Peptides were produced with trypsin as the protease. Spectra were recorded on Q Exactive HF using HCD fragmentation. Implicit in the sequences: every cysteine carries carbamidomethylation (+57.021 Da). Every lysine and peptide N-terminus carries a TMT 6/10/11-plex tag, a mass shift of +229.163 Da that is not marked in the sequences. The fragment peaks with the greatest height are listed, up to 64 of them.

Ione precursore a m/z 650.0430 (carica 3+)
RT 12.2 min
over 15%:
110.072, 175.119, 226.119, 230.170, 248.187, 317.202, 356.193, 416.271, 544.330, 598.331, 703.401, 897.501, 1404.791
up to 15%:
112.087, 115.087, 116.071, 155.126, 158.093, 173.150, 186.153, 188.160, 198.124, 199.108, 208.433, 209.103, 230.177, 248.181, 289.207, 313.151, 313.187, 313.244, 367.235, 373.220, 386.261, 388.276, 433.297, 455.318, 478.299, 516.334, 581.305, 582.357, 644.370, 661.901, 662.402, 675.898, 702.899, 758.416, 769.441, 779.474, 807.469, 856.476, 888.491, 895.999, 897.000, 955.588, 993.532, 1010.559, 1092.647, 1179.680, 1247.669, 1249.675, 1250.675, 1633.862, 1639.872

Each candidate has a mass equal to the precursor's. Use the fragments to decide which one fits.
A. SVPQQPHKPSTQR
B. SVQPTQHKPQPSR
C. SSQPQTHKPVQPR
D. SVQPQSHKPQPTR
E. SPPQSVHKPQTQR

Answer: D, SVQPQSHKPQPTR. Matched b and y fragment ions: 5 for A, 6 for B, 2 for C, 16 for D and 2 for E.

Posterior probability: 0.99
Fragment ions:
| m/z | ion |
|---|---|
| 230.170 | cleaved tag |
| 544.330 | b3+ |
| 598.331 | y5+ |
| 175.119 | y1+ |
| 416.271 | b2+ |
| 317.202 | b1+ |
| 356.193 | y3-NH3+ |
| 110.072 | Imm-H |
| 1404.791 | y10+ |
| 703.401 | y10++ iso1 |
| 226.119 | int(QP) |
| 388.276 | a2+ |
| 373.220 | y3+ |
| 675.898 | b8++ |
| 702.899 | y10++ |
| 289.207 | a1+ |
| 856.476 | b6+ |
| 769.441 | b5+ |
| 955.588 | y6+ |
| 516.334 | a3+ |
| 807.469 | int(PQSHK) |
| 199.108 | int(PT) |
| 198.124 | int(QP-CO) |
| 758.416 | y11-NH3++ |
| 993.532 | b7+ |
| 1179.680 | y8+ |
| 1092.647 | y7+ |
| 313.151 | int(PQS) |
| 582.357 | int(SHK) |
| 644.370 | prec-NH3+++ |
| 581.305 | y5-NH3+ |
| 112.087 | Imm-R-NH3 |
| 478.299 | y6++ |
| 158.093 | y1-NH3+ |
| 455.318 | int(KP) |